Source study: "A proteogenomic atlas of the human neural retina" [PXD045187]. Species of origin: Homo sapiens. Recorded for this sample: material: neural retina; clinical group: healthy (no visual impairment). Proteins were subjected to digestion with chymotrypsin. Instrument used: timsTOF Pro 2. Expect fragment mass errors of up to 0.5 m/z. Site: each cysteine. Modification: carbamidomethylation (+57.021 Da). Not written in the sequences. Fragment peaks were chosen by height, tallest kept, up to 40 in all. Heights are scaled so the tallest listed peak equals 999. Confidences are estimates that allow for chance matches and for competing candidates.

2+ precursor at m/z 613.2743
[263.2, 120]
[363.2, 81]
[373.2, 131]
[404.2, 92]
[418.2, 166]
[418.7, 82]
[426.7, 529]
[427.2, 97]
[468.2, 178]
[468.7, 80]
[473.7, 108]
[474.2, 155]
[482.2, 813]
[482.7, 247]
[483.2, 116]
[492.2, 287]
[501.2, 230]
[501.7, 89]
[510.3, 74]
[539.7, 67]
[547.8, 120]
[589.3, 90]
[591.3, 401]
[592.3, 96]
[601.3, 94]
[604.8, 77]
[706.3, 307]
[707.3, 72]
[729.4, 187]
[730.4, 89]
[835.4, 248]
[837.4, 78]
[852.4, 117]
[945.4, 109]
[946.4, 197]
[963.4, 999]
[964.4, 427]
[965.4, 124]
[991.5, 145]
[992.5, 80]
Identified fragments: {"963.4": "b(8)", "482.2": "b(8)(2+)", "964.4": "b(8) 13C", "591.3": "b(5)", "706.3": "b(6)", "492.2": "b(4)", "835.4": "b(7)", "946.4": "b(8)-NH3", "418.2": "b(7)(2+)", "474.2": "b(4)-H2O", "991.5": "y(8)", "373.2": "y(3)-H2O", "547.8": "b(9)(2+)", "263.2": "y(2)", "945.4": "b(8)-H2O", "592.3": "b(5) 13C", "363.2": "b(3)", "992.5": "y(8) 13C", "707.3": "b(6) 13C"}
Peptide call: SM(ox)KEVDEQML [0.99]
Formula: C49H84N12O20S2 | Precursor error: -2.1 ppm | Explained intensity: 64% | Bonds covered: 8 of 9 | Precursor neutral mass: 1224.534 Da | Order not fixed by the main ion series: S1-M2